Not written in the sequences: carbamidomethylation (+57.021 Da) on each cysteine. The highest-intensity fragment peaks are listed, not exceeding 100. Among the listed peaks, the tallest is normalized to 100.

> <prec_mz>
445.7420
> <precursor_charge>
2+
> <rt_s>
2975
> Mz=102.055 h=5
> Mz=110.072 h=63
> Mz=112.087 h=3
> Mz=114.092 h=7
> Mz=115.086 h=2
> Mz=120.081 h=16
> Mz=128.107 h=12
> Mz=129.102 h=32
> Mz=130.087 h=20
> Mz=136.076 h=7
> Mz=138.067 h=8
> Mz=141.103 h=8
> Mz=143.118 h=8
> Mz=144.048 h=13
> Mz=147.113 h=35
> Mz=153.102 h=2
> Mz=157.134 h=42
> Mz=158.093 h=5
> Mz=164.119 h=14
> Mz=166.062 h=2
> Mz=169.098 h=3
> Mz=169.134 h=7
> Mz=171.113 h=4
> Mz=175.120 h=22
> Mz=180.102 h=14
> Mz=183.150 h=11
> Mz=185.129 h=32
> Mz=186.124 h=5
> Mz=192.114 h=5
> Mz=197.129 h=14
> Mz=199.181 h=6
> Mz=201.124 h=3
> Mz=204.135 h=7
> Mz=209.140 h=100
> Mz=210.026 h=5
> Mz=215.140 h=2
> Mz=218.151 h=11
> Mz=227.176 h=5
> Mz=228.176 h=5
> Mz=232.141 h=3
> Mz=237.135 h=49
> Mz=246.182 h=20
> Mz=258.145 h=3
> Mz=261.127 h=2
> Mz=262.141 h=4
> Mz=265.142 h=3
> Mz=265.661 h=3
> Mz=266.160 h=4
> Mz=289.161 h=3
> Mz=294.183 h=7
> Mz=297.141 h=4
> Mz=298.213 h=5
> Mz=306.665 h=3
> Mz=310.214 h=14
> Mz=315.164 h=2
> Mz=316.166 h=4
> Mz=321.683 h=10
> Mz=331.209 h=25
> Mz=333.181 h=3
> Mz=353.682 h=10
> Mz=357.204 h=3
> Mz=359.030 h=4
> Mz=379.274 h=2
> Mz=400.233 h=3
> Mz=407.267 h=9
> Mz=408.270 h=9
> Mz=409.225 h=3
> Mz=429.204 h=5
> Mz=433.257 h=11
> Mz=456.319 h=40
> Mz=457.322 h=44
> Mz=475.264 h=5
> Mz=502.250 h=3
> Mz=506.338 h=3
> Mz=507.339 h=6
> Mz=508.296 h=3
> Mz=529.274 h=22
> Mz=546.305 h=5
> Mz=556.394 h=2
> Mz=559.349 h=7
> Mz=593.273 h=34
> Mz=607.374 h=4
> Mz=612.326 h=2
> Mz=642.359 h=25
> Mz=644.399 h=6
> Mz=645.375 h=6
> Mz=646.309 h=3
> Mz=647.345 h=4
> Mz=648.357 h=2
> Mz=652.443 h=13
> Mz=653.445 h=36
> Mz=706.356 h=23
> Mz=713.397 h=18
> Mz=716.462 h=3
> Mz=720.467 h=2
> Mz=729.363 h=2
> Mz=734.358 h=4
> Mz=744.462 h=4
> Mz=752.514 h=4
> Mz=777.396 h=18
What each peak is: 147.113 = y1 +K; 204.135 = y2 +G; 593.273 = y5 +M(ox)QN; 297.141 = y5^2; 706.356 = y6 +L; 353.682 = y6^2; 777.396 = y7 +A; 185.129 = b2 +IA; 298.213 = b3 +L; 129.102 = y1-18; 130.087 = y1-17; 186.124 = y2-18; 529.274 = y5-64; 265.142 = y5-64^2; 642.359 = y6-64; 321.683 = y6-64^2; 713.397 = y7-64; 157.134 = a2
Proposed peptides:
1. IALM(ox)QNGK - very likely
Elemental formula: C37H67N11O12S
Calculated monoisotopic mass: 889.4691 Da
Explained intensity: 30%
Bond coverage: 5 of 7

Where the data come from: Species of origin: Bombyx mori. Conditions of this sample: material: whole animal; time: pupa, day 3 post-pupation; stage: pupa. The enzyme used for digestion was trypsin. These are HCD spectra acquired on Orbitrap Exploris 480.